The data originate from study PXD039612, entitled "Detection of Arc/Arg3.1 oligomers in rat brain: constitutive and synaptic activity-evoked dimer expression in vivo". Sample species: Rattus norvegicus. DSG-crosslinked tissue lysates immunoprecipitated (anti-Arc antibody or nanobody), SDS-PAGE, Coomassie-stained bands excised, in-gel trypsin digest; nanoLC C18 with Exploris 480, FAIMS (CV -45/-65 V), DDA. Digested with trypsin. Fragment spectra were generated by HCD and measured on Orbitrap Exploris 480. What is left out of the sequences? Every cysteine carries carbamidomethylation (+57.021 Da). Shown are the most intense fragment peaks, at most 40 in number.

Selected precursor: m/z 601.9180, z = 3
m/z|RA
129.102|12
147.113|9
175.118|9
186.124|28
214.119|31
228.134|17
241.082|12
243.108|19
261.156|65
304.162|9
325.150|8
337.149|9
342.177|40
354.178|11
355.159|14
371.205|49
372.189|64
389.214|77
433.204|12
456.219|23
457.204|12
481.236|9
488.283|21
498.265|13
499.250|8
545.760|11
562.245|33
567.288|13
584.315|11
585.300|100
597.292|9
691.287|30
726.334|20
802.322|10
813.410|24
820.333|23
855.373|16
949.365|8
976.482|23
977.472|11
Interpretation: LPEQEEEEEEEEER
Conf.: 99%
Close rivals: none in contention
Modified residues: none
Molecular formula: C72H110N18O36
Calculated monoisotopic mass: 1802.7330 Da
Explained intensity: 22%
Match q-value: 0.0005
Protein's organism: Rattus norvegicus
Measured neutral mass: 1802.732 Da
Matched peaks:
y1	175.118
y2	304.162
y5-H2O++	337.149
internal PEQ	355.159
y3	433.204
y4	562.245
b5	597.292
y5	691.287
b6	726.334
y6-H2O	802.322
y6	820.333
b7	855.373
y7	949.365